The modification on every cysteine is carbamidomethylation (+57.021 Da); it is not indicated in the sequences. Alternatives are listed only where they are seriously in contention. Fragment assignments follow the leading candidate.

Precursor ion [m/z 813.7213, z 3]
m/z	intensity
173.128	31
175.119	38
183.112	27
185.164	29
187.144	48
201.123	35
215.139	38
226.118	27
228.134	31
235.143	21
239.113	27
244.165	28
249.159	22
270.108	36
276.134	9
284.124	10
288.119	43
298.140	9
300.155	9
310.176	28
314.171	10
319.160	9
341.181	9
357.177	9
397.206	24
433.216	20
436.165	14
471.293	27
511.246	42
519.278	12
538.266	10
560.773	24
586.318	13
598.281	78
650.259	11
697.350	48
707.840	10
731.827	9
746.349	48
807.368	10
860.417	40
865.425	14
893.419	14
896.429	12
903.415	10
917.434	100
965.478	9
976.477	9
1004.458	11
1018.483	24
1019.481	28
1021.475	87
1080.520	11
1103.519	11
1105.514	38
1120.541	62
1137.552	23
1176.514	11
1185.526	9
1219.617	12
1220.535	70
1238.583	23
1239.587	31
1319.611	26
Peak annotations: 310.176 (y2 +YK), 397.206 (y3 +S), 511.246 (y4 +N), 598.281 (y5 +S), 697.350 (y6 +V), 860.417 (y7 +Y), 917.434 (y8 +G), 1018.483 (y9 +T), 1105.514 (y10 +S), 1220.535 (y11 +D), 1319.611 (y12 +V), 471.293 (b4), 586.318 (b5 +D), 746.349 (b6 +C), 893.419 (b7 +F), 1021.475 (b8 +Q), 1120.541 (b9 +V), 560.773 (b9^2), 1219.617 (b10 +V), 1004.458 (b8-NH3), 1103.519 (b9-NH3), 865.425 (a7), 187.144 (int. TI-CO), 215.139 (int. TI), 228.134 (int. QV), 276.134 (int. FQ), 314.171 (int. VVD), 357.177 (int. IQD), 436.165 (int. CFQ), 1019.481 (y9 iso1)
Proposed sequence: KTIQDCFQVVDSTGYVSNSYK
Conf.: near certain
Error: -0.1 ppm
Explained intensity: 62%
Organism: Bos taurus
Observed mass: 2438.142 Da

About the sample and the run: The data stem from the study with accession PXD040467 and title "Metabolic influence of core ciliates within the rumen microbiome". Species sampled: Bos taurus. Sample conditions: material: rumen fluid; extract: SDS lysate, in-gel tryptic digest. Digestion protease: trypsin. Instrument used: Q Exactive HF.